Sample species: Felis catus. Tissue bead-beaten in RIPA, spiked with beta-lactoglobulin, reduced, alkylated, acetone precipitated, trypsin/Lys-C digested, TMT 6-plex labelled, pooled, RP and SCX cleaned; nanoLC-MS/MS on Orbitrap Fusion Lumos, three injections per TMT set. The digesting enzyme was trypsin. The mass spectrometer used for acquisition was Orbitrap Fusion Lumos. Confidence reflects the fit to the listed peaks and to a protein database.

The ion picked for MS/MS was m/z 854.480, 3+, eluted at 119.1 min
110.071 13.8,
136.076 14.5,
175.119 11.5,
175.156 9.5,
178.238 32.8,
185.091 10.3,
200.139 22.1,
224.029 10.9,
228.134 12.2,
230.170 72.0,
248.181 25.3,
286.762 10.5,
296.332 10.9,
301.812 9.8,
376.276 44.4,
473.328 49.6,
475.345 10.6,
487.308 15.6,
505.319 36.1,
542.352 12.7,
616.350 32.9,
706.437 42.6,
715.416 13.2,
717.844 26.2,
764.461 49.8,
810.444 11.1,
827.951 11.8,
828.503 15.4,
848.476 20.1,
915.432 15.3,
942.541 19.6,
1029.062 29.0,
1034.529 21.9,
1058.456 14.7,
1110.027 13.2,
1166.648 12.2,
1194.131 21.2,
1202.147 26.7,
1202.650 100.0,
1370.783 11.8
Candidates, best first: {"[TMT6plex]-GSLEVLNLK[TMT6plex]DVEEGDEK[TMT6plex]": 0.99}
PTMs: a TMT 6/10/11-plex tag on the N-terminus, a TMT 6/10/11-plex tag on K9 and a TMT 6/10/11-plex tag on K17
Molecular formula: C103[13C]12H192N23[15N]3O38
Calculated mass: 2560.4204 Da
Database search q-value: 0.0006
From protein: Ribosome maturation protein SBDS (SBDS, A0ABI7XM75)
Protein positions: 232-248
Fragment ions:
y1 376.276
y2 505.319
y7 1034.529
y10^2 810.444
b3 487.308
b4 616.350
b5 715.416
b6 828.503
b7 942.541
b10^2 764.461
b15^2 1029.062
prec-H2O^3 848.476
tag ion 230.170